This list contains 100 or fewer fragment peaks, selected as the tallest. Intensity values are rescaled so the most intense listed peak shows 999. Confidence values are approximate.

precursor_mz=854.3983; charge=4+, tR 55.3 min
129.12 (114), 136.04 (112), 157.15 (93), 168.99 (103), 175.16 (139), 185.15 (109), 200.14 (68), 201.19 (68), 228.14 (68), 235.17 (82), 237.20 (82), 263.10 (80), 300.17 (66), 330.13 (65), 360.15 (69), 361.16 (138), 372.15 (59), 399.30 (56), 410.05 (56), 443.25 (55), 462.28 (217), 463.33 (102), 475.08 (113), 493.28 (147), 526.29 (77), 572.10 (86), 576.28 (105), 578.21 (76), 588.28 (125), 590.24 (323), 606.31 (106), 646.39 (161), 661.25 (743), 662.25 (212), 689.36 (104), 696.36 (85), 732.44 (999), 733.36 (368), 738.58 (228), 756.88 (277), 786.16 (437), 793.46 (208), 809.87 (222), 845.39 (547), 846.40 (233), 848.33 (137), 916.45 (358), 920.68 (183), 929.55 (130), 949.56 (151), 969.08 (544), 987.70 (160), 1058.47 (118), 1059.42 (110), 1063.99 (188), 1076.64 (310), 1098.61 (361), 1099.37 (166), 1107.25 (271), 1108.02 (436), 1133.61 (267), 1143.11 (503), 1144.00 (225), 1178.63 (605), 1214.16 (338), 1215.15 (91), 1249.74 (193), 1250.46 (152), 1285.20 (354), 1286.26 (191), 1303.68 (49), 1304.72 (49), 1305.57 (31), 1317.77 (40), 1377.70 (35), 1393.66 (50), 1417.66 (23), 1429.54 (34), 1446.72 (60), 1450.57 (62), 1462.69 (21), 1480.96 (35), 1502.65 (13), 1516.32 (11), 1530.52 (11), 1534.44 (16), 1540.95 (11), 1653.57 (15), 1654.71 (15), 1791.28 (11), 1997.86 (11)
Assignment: MEAERLAQMQQLSHQDDDSAAAAALAAQTGER with an M+1 precursor
Posterior probability: 80%
Observed mass: 3413.564 Da (M+1 peak)
Marked peaks: y1 (175.16); y3 (361.16); y4 (462.28); y5 (590.24); y6 (661.25); y7 (732.44); y8 (845.39); y9 (916.45); y11 (1058.47); y19++ (949.56); b8 (929.55); b12 (1429.54); b18++ (1063.99); b19++ (1107.25); b19+++ (738.58); b20++ (1143.11); b21++ (1178.63); b21+++ (786.16); b22++ (1214.16); b22+++ (809.87); b23++ (1249.74); b24++ (1285.20); y1-H2O (157.15); b4-H2O (443.25); b19-H2O++ (1098.61); y6 13C (662.25); y7 13C (733.36); y8 13C (846.40)

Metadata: The peptides result from digestion with trypsin. These are HCD spectra acquired on Orbitrap Fusion. Fragment masses are of low resolution, good to about 0.5 m/z.